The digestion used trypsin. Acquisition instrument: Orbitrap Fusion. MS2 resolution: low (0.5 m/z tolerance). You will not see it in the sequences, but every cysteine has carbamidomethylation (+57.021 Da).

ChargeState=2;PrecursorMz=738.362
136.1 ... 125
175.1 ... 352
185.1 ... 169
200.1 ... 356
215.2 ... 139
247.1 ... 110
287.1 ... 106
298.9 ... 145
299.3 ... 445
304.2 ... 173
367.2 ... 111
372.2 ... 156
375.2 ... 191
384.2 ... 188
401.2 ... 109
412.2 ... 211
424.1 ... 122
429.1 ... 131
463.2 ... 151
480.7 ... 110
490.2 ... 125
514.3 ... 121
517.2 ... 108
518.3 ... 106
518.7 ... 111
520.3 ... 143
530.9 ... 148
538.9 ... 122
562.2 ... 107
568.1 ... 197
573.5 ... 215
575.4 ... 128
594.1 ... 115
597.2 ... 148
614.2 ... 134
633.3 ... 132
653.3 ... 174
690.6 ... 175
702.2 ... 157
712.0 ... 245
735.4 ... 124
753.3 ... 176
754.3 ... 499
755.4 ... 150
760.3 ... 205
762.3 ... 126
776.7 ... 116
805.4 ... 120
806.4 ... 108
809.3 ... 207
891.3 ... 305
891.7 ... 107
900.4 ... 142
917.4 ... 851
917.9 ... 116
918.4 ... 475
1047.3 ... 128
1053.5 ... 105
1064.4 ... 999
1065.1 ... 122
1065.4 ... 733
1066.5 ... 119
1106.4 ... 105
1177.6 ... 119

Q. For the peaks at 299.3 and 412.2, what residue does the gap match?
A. Taking the difference yields 112.9, in agreement with leucine or isoleucine (L/I), residue mass 113.1.

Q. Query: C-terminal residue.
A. It is arginine (R).

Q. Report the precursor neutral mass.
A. In daltons, 1474.709, from (m/z − 1.00728) × 2.

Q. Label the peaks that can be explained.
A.
y(1) +R 175.1
y(2) +E 304.2
y(4) +GE 490.2
y(5) +Y 653.3
y(6) +T 754.3
y(7) +Y 917.4
y(8) +F 1064.4
y(9) +I 1177.6
b(2) +LA 185.1
b(3) +N 299.3
b(4) +I 412.2
y(2)-NH3 287.1
y(7)-NH3 900.4
b(7)-H2O 805.4
a(4) 384.2
imm(Y) 136.1
y(6) 13C 755.4

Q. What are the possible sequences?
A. LANIFYTYGEER (near certain, 99%)

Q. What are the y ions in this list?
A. y1, y2, y4, y5, y6, y7, y8 and y9.

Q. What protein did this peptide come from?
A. Ribosomal RNA small subunit methyltransferase H (rsmH, Q10VG1), residues 140 to 151.

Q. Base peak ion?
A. The ion at m/z 1064.4 is y(8), corresponding to the last 8 residues (FYTYGEER), charge 1+.

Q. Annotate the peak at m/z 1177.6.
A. m/z 1177.6 is labelled y(9), which refers to the last 9 residues (IFYTYGEER), charge 1+.